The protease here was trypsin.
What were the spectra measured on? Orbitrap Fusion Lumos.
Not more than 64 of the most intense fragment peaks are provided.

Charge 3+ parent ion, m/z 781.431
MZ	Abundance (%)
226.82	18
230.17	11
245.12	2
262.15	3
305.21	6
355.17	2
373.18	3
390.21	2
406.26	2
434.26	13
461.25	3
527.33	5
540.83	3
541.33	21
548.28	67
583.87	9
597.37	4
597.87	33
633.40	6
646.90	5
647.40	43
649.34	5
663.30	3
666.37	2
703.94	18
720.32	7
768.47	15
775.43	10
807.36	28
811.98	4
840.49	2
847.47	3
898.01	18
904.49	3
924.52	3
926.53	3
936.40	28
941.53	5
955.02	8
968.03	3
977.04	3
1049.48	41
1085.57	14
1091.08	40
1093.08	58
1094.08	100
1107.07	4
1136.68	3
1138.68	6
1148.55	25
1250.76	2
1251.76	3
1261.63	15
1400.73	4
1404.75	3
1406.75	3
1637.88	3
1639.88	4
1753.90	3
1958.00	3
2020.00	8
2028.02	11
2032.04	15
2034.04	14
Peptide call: (+304.21)-ETNK(+304.21)LVIESGDSAQSR 99%
Modifications: a TMTpro tag on the N-terminus and a TMTpro tag on K4; Elemental formula: C86[13C]14H170N24[15N]4O35; Bond coverage: 14 of 15; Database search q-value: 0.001; Precursor neutral mass: 2341.271 Da
Matched peaks: 262.15 = y2 | 390.21 = y3 | 461.25 = y4 | 548.28 = y5 | 663.30 = y6 | 720.32 = y7 | 807.36 = y8 | 936.40 = y9 | 1049.48 = y10 | 1148.55 = y11 | 1261.63 = y12 | 847.47 = y13^2 | 904.49 = y14^2 | 955.02 = y15^2 | 434.26 = b1 | 649.34 = b3 | 541.33 = b4^2 | 597.87 = b5^2 | 647.40 = b6^2 | 703.94 = b7^2 | 768.47 = b8^2 | 811.98 = b9^2 | 840.49 = b10^2 | 898.01 = b11^2 | 941.53 = b12^2 | 977.04 = b13^2 | 245.12 = y2-NH3 | 373.18 = y3-NH3 | 968.03 = b13-H2O^2 | 406.26 = a1 | 775.43 = parent-H2O^3 | 305.21 = whole tag